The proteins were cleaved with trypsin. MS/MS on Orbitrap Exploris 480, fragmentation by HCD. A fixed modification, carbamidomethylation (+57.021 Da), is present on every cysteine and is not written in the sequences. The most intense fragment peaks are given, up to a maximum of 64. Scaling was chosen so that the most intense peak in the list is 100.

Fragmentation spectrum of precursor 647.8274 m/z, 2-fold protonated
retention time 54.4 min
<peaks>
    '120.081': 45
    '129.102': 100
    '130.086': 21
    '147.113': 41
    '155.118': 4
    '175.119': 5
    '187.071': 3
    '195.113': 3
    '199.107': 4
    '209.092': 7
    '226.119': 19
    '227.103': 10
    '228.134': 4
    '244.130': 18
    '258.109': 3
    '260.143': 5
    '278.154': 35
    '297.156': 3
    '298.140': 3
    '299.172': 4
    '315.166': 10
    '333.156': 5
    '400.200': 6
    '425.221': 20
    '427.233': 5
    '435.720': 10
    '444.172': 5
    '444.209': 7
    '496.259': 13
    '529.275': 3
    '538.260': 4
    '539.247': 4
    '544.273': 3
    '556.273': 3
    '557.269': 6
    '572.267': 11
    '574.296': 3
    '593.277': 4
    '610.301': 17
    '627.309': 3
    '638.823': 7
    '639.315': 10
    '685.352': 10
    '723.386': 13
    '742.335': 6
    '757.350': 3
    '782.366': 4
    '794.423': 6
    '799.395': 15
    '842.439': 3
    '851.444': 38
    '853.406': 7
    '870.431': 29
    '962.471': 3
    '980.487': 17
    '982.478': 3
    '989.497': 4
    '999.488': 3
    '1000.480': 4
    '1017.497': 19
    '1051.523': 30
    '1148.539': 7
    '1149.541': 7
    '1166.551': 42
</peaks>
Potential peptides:
1. KDAEGALNAFMK | 99%
Mods: none | Calculated monoisotopic mass: 1293.6387 Da | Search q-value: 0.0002 | Order not fixed by the main ion series: none
Peak annotations: 129.10 -> y(1)-H2O+; 120.08 -> imm F; 1166.55 -> y(11)+; 147.11 -> y(1)+; 851.44 -> y(8)+; 278.15 -> y(2)+; 1051.52 -> y(10)+; 870.43 -> b(9)+; 130.09 -> y(1)-NH3+; 425.22 -> y(3)+; 1017.50 -> b(10)+; 226.12 -> b(2)-H2O+; 244.13 -> b(2)+; 980.49 -> y(9)+; 610.30 -> y(5)+; 799.40 -> b(8)+; 723.39 -> y(6)+; 496.26 -> y(4)+; 572.27 -> b(6)+; 227.10 -> b(2)-NH3+; 435.72 -> b(9)++; 639.32 -> precursor-NH3++; 315.17 -> b(3)+; 685.35 -> b(7)+; 444.21 -> b(4)+; 1149.54 -> b(11)+ isotope; 638.82 -> precursor-H2O++; 1148.54 -> b(11)+; 853.41 -> b(9)-NH3+; 794.42 -> y(7)+; 400.20 -> b(8)++; 260.14 -> y(2)-H2O+; 333.16 -> internal NAF; 1000.48 -> b(10)-NH3+; 782.37 -> b(8)-NH3+; 299.17 -> internal ALN; 228.13 -> internal LN; 593.28 -> y(5)-NH3+; 298.14 -> b(3)-NH3+; 297.16 -> b(3)-H2O+; 999.49 -> b(10)-H2O+; 187.07 -> internal DA; 962.47 -> y(9)-H2O+; 258.11 -> internal AEG; 842.44 -> a(9)+; 544.27 -> a(6)+